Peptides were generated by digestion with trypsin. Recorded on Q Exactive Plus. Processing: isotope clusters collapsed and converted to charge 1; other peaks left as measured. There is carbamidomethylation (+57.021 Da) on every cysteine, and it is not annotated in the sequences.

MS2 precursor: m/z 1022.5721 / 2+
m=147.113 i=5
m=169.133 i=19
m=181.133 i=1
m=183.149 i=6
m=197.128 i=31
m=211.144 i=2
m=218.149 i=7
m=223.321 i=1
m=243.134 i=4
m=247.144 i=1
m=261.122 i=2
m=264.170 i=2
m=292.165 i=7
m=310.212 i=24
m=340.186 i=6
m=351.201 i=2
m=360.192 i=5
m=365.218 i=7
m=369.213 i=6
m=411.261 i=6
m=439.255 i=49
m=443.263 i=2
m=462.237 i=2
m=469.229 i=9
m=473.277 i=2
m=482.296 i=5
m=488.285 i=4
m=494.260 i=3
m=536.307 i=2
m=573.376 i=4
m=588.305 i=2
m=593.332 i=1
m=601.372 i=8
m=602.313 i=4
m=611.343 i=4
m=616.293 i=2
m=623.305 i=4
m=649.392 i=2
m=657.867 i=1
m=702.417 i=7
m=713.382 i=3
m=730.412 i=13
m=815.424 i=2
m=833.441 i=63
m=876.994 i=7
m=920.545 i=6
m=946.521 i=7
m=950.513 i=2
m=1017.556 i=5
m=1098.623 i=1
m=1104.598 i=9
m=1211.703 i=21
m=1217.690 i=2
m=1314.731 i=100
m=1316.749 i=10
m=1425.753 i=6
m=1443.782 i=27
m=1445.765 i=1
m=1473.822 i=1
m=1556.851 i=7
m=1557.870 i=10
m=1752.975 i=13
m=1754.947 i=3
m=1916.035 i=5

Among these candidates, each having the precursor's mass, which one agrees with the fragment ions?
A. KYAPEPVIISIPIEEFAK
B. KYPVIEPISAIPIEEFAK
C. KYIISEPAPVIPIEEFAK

KYPVIEPISAIPIEEFAK, candidate B. Per candidate, the matched b and y ions number 13 for A, 23 for B and 13 for C.

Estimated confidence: 99%
Labelled peaks:
  147.11 y1
  169.13 internal-PV-CO
  183.15 internal-PI-CO
  197.13 internal-PV
  211.14 internal-PI
  218.15 y2
  243.13 internal-IE
  261.12 internal-YP
  264.17 a2
  292.17 b2
  310.21 internal-PVI
  340.19 internal-IEP
  360.19 internal-YPV
  365.22 y3
  369.21 internal-PISA
  439.26 internal-PVIE
  469.23 internal-PIEE
  473.28 internal-YPVI
  482.30 internal-PISAI
  488.29 b4
  494.26 y4
  536.31 internal-PVIEP
  573.38 a5
  601.37 b5
  616.29 internal-PIEEF
  623.31 y5
  649.39 internal-PVIEPI
  657.87 y12++
  702.42 b13-H2O++
  713.38 b6-NH3
  730.41 b6
  815.42 y7-H2O
  833.44 y7
  876.99 y16++
  946.52 y8
  1017.56 y9
  1098.62 b10
  1104.60 y10
  1211.70 b11
  1217.69 y11
  1314.73 y12
  1425.75 y13-H2O
  1443.78 y13
  1556.85 y14
  1752.98 y16
  1916.04 y17